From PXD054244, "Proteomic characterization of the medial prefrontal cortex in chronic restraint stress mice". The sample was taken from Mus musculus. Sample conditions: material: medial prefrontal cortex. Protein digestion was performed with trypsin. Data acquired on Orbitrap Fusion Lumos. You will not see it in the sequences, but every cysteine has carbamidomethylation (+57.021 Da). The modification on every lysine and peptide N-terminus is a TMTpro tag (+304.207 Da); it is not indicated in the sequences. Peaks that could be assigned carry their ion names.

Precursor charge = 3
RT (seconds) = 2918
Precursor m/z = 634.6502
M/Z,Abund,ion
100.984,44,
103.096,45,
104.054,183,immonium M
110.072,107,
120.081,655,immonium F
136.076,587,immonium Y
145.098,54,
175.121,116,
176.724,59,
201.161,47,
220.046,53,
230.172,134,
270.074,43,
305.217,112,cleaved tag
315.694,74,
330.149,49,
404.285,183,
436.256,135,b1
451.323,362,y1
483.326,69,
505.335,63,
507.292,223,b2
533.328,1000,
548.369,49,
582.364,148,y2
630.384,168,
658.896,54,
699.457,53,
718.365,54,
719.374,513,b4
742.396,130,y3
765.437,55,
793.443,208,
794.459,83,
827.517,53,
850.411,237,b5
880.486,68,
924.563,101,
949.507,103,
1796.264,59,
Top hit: MAPDMFYCMK
Probability: 99%
Monoisotopic mass: 1900.9205 Da | Precursor error: +4.4 ppm | Share of listed intensity explained: 50% | Bonds covered: 7 of 9 | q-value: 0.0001 | Protein: Alanine aminotransferase 2 (Gpt2, Q8BGT5) | Observed mass: 1900.929 Da | Residues whose order the peaks leave open: P3-D4, F6-Y7